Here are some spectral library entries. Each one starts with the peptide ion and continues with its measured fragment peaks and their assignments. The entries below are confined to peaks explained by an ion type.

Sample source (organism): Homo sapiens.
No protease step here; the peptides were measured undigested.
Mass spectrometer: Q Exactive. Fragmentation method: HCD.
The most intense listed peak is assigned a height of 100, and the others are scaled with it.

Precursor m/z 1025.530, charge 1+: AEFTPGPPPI
m/z = 86.097 | int = 14 | annotation = immonium L/I;
m/z = 102.055 | int = 2 | annotation = immonium E;
m/z = 120.081 | int = 5 | annotation = immonium F;
m/z = 132.101 | int = 3 | annotation = y1;
m/z = 201.087 | int = 3 | annotation = b2;
m/z = 229.154 | int = 4 | annotation = y2;
m/z = 252.134 | int = 4 | annotation = internal PGP;
m/z = 326.206 | int = 16 | annotation = y3;
m/z = 348.154 | int = 2 | annotation = b3;
m/z = 349.188 | int = 5 | annotation = internal PGPP;
m/z = 423.260 | int = 65 | annotation = y4;
m/z = 449.203 | int = 4 | annotation = b4;
m/z = 480.282 | int = 4 | annotation = y5;
m/z = 528.249 | int = 2 | annotation = b5-18;
m/z = 577.335 | int = 100 | annotation = y6;
m/z = 585.261 | int = 3 | annotation = b6-18;
m/z = 678.384 | int = 7 | annotation = y7;
m/z = 682.314 | int = 4 | annotation = b7-18;
m/z = 700.334 | int = 2 | annotation = b7
Chance of being right: 99%

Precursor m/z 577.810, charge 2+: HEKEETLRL
m/z = 84.045 | int = 11 | annotation = immonium E-18;
m/z = 84.081 | int = 24 | annotation = immonium K-17;
m/z = 86.097 | int = 100 | annotation = immonium L/I;
m/z = 102.055 | int = 10 | annotation = immonium E;
m/z = 110.072 | int = 76 | annotation = immonium H;
m/z = 132.102 | int = 66 | annotation = y1;
m/z = 239.114 | int = 18 | annotation = a2;
m/z = 249.097 | int = 13 | annotation = b2-18;
m/z = 267.109 | int = 60 | annotation = b2;
m/z = 395.203 | int = 6 | annotation = b3;
m/z = 500.279 | int = 6 | annotation = y8-18^2;
m/z = 509.282 | int = 7 | annotation = y8^2;
m/z = 512.258 | int = 35 | annotation = b8^2;
m/z = 631.375 | int = 5 | annotation = y5;
m/z = 760.420 | int = 16 | annotation = y6;
m/z = 888.518 | int = 49 | annotation = y7;
m/z = 995.528 | int = 4 | annotation = a8;
m/z = 1005.511 | int = 6 | annotation = b8-18;
m/z = 1017.568 | int = 21 | annotation = y8;
m/z = 1023.519 | int = 23 | annotation = b8
Chance of being right: 95%

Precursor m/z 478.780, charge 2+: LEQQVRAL
m/z = 72.081 | int = 29 | annotation = immonium V;
m/z = 84.045 | int = 7 | annotation = immonium E-18;
m/z = 86.097 | int = 100 | annotation = immonium L/I;
m/z = 101.071 | int = 15 | annotation = immonium Q;
m/z = 102.055 | int = 10 | annotation = immonium E;
m/z = 132.102 | int = 24 | annotation = y1;
m/z = 203.140 | int = 4 | annotation = y2;
m/z = 215.139 | int = 45 | annotation = a2;
m/z = 240.098 | int = 7 | annotation = internal EQ-18;
m/z = 243.134 | int = 28 | annotation = b2;
m/z = 257.124 | int = 3 | annotation = internal QQ;
m/z = 258.108 | int = 2 | annotation = internal EQ;
m/z = 357.716 | int = 4 | annotation = y6^2;
m/z = 359.240 | int = 18 | annotation = y3;
m/z = 371.191 | int = 4 | annotation = b3;
m/z = 377.713 | int = 2 | annotation = b6^2;
m/z = 458.309 | int = 15 | annotation = y4;
m/z = 569.343 | int = 2 | annotation = y5-17;
m/z = 586.367 | int = 25 | annotation = y5;
m/z = 697.399 | int = 10 | annotation = y6-17;
m/z = 714.425 | int = 53 | annotation = y6;
m/z = 754.419 | int = 2 | annotation = b6;
m/z = 808.432 | int = 2 | annotation = b7-17;
m/z = 825.458 | int = 5 | annotation = b7;
m/z = 826.442 | int = 4 | annotation = y7-17;
m/z = 843.468 | int = 14 | annotation = y7
Chance of being right: 99%

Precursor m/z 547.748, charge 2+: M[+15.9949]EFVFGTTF
m/z = 84.045 | int = 12 | annotation = immonium E-18;
m/z = 102.055 | int = 4 | annotation = immonium E;
m/z = 120.081 | int = 100 | annotation = immonium F;
m/z = 166.086 | int = 95 | annotation = y1;
m/z = 167.092 | int = 6 | annotation = y1 isotope;
m/z = 213.087 | int = 4 | annotation = b2-64;
m/z = 249.092 | int = 10 | annotation = a2;
m/z = 249.125 | int = 12 | annotation = y2-18;
m/z = 259.074 | int = 6 | annotation = b2-18;
m/z = 267.134 | int = 46 | annotation = y2;
m/z = 277.086 | int = 24 | annotation = b2;
m/z = 288.134 | int = 5 | annotation = internal FGT-18;
m/z = 306.144 | int = 5 | annotation = internal FGT;
m/z = 396.158 | int = 4 | annotation = a3;
m/z = 407.193 | int = 5 | annotation = y4-18;
m/z = 424.153 | int = 37 | annotation = b3;
m/z = 459.223 | int = 4 | annotation = b4-64;
m/z = 495.228 | int = 12 | annotation = a4;
m/z = 523.222 | int = 27 | annotation = b4;
m/z = 663.313 | int = 5 | annotation = b6-64;
m/z = 670.287 | int = 9 | annotation = b5;
m/z = 727.309 | int = 4 | annotation = b6;
m/z = 810.349 | int = 8 | annotation = b7-18
Chance of being right: 99%